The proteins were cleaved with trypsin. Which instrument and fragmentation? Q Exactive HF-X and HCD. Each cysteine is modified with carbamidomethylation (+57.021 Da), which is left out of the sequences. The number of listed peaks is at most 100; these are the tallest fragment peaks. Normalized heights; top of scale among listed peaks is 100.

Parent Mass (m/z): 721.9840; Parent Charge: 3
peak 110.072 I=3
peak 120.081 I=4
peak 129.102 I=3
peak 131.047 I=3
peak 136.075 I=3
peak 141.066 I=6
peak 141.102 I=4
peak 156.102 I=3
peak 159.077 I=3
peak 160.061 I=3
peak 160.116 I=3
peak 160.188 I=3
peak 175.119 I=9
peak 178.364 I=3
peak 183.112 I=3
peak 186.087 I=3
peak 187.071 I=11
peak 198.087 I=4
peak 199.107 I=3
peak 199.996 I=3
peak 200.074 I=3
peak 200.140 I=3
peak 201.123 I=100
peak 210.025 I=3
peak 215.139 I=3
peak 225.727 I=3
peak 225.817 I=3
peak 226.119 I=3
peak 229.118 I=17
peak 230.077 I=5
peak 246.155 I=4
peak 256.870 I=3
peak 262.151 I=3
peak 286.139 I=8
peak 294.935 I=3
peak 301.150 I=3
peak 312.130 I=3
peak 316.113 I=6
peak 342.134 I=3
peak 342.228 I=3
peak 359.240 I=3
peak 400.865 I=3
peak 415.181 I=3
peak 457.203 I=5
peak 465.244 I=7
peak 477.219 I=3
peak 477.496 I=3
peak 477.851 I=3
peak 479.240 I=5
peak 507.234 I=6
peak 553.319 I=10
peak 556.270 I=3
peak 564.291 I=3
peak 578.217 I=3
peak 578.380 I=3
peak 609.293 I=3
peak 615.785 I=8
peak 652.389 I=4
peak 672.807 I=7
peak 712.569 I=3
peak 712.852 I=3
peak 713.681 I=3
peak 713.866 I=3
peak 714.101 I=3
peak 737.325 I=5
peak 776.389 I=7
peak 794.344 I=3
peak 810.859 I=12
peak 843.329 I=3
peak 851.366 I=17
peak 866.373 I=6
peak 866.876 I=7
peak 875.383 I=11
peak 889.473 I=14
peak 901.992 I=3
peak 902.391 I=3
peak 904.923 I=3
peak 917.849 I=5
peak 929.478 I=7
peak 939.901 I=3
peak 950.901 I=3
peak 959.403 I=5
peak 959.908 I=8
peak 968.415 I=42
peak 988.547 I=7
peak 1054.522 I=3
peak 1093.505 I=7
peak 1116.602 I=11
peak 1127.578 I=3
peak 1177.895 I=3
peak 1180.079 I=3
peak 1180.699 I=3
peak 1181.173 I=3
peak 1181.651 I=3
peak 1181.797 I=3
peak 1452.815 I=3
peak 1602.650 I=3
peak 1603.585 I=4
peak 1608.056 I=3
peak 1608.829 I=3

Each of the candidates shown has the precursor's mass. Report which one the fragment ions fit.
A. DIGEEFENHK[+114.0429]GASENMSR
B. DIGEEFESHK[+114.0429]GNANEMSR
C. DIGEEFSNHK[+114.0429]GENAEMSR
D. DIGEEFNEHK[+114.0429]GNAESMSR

Candidate A: DIGEEFENHK[+114.0429]GASENMSR. The number of matched b and y ions is 16 for A, 11 for B, 10 for C and 14 for D.

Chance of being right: 99%
Fragment assignments:
175.119 y1
262.151 y2
507.234 y4
794.344 y7
851.366 y8
1093.505 y9
615.785 y10++
672.807 y11++
737.325 y12++
810.859 y13++
875.383 y14++
939.901 y15++
968.415 y16++
229.118 b2
286.139 b3
415.181 b4
866.373 y14-H2O++
866.876 y14-NH3++
959.403 y16-H2O++
959.908 y16-NH3++
201.123 a2
141.066 int(AS-H2O)
159.077 int(AS)
187.071 int(GE)
316.113 int(GEE)
110.072 imm. H
120.081 imm. F